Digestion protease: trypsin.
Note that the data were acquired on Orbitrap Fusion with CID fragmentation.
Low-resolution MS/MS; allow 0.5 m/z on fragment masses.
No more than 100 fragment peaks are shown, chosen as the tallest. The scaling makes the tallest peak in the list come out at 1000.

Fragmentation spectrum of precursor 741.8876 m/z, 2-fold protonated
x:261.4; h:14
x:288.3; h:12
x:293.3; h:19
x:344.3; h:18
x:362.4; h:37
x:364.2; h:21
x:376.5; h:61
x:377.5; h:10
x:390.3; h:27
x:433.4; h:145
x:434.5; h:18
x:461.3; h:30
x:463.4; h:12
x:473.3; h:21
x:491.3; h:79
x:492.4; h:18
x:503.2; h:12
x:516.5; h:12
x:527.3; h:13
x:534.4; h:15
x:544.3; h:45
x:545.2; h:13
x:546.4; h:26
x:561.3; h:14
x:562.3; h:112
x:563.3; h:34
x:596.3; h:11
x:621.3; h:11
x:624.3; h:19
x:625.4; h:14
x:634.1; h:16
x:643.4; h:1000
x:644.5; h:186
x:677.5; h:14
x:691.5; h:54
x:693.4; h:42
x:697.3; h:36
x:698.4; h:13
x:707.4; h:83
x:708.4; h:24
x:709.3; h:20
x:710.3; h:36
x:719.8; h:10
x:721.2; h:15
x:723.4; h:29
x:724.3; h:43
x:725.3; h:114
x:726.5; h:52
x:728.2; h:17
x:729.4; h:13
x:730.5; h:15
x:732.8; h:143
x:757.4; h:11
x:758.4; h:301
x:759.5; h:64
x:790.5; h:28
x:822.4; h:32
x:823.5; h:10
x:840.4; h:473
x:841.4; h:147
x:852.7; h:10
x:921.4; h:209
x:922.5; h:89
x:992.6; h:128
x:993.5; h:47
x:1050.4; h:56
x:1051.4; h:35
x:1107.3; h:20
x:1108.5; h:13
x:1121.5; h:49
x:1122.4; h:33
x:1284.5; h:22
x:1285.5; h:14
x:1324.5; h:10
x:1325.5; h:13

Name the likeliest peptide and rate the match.
TPYEAYDPIGK[TMT6plex]
How sure: near certain
Runners-up: -

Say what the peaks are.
[(362.4, "b3"), (376.5, "y1"), (377.5, "y1 isotope"), (433.4, "y2"), (434.5, "y2 isotope"), (461.3, "y6++"), (473.3, "b4-H2O"), (491.3, "b4"), (492.4, "b4 isotope"), (544.3, "b5-H2O"), (545.2, "b5-H2O isotope"), (546.4, "y3"), (562.3, "b5"), (563.3, "b5 isotope"), (643.4, "y4"), (644.5, "y4 isotope"), (691.5, "y10++"), (697.3, "a6"), (707.4, "b6-H2O"), (708.4, "b6-H2O isotope"), (725.3, "b6"), (726.5, "b6 isotope"), (732.8, "p-H2O++"), (758.4, "y5"), (759.5, "y5 isotope"), (822.4, "b7-H2O"), (823.5, "b7-H2O isotope"), (840.4, "b7"), (841.4, "b7 isotope"), (921.4, "y6"), (922.5, "y6 isotope"), (992.6, "y7"), (993.5, "y7 isotope"), (1050.4, "b9"), (1051.4, "b9 isotope"), (1121.5, "y8"), (1122.4, "y8 isotope")]

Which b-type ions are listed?
b3, b4, b5, b6, b7 and b9.

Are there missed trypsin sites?
There are none.

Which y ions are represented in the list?
y1, y2, y3, y4, y5, y6, y7, y8 and y10.